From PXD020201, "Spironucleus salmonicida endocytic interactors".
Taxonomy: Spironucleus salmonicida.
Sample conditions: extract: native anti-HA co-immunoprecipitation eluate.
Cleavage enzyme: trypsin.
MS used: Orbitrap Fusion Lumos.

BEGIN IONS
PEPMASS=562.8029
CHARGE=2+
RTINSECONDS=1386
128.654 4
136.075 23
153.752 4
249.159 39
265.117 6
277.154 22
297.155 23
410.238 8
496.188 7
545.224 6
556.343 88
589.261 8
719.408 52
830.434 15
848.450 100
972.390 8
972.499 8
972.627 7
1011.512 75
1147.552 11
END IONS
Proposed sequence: IYEYPQALK [secure, 99%]
Formula: C54H81N11O15
Monoisotopic mass: 1123.5914 Da
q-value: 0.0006
From protein: Dynein heavy chain (SS50377_13758, V6LR57)
Position in protein: 1425-1433
Organism: Spironucleus salmonicida
Precursor neutral mass: 1123.591 Da
Ions assigned:
y5: 556.343
y6: 719.408
y7: 848.450
y8: 1011.512
b2: 277.154
y7-H2O: 830.434
a2: 249.159
int. PQA: 297.155
int. PQAL: 410.238
Imm-Y: 136.075